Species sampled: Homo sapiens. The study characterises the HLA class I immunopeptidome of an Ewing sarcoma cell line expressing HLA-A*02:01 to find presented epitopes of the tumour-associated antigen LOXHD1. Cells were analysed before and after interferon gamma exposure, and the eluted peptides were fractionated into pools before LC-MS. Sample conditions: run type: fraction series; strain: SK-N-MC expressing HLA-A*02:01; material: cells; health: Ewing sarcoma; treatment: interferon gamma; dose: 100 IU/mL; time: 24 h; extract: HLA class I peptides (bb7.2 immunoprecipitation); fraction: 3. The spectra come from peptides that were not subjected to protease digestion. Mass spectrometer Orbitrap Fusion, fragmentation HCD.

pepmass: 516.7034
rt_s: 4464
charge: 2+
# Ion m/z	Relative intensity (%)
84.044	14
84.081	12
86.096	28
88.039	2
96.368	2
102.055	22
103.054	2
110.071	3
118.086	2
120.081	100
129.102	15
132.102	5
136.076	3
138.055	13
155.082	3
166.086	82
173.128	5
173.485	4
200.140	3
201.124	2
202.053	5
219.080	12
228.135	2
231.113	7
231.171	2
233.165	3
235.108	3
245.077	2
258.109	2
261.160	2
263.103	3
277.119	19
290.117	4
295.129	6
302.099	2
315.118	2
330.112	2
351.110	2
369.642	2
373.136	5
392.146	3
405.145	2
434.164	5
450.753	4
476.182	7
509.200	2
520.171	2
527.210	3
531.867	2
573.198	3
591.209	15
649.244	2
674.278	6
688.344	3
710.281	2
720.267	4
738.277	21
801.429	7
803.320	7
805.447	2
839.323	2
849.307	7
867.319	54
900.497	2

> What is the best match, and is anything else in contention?
1) AM(+15.99)AGEDFEF, probability 99%

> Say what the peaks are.
84.044  immonium E-H2O
88.039  immonium D
102.055  immonium E
120.081  immonium F
155.082  b2-CH4SO
166.086  y1
219.080  b2
235.108  internal DF-CO
245.077  internal ED
258.109  internal AGE
263.103  internal DF
277.119  y2-H2O
290.117  b3
295.129  y2
302.099  internal GED
373.136  internal AGED
392.146  internal EDF
405.145  internal M(+15.99)AGE
476.182  b5
527.210  b6-CH4SO
573.198  b6-H2O
591.209  b6
674.278  b7-CH4SO
710.281  a7
720.267  b7-H2O
738.277  b7
803.320  b8-CH4SO
839.323  a8
849.307  b8-H2O
867.319  b8

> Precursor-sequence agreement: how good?
Theory gives m/z 516.7026; the error is then +1.6 ppm.